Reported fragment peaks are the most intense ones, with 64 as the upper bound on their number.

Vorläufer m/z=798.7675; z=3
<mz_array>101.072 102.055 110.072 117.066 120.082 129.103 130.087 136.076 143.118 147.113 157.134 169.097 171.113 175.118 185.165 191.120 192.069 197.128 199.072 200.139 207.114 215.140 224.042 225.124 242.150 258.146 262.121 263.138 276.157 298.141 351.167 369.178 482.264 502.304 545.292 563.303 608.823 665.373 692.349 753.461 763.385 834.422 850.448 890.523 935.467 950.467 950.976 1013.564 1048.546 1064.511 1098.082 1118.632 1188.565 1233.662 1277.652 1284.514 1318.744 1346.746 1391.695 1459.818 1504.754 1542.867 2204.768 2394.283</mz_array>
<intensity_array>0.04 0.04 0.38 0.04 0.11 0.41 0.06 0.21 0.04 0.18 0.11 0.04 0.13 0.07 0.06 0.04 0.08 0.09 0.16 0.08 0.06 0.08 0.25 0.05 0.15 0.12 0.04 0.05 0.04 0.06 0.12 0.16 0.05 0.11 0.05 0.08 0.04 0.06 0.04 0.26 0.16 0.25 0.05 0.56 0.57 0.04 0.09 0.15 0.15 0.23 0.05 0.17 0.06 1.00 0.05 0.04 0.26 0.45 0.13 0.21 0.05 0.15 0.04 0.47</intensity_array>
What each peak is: y1 at 147.113, y2 at 276.157, y5 at 563.303, y6 at 692.349, y7 at 763.385, y8 at 834.422, y9 at 935.467, y10 at 1048.546, y13 at 1391.695, y20(2+) at 1098.082, b2 at 200.139, b7 at 753.461, b8 at 890.523, b9(2+) at 502.304, b10 at 1118.632, b11 at 1233.662, b12 at 1346.746, b13 at 1459.818, y1-H2O at 129.103, y1-NH3 at 130.087, y2-H2O at 258.146, y5-H2O at 545.292, b11-NH3(2+) at 608.823, b14-H2O at 1542.867, a12 at 1318.744, parent at 2394.283, int LT-H2O at 197.128, int LT at 215.140, Imm-Q at 101.072, Imm-E at 102.055, Imm-H at 110.072
Proposed sequence: KANQVLVHIDDLLTAAESSIEK [very high]
Mods: none
Precursor error: +0.2 ppm
Matched intensity: 70%
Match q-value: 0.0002
From protein: Septation ring formation regulator EzrA (ezrA, O34894)
Residues the ladder does not order: K1-A2, N3-V7, S18-I20

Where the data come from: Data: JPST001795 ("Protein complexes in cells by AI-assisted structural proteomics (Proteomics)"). The sample under study is from Bacillus subtilis subsp. subtilis str. 168. Cells lysed with lysozyme and sonication, proteins precipitated with chloroform/methanol, reduced, alkylated with acrylamide and digested with LysC/trypsin, then cleaned on C18 StageTips; 90 min reversed-phase nanoLC on a Q Exactive HF with HCD. Conditions of this sample: strain: 168. The digesting enzyme was trypsin.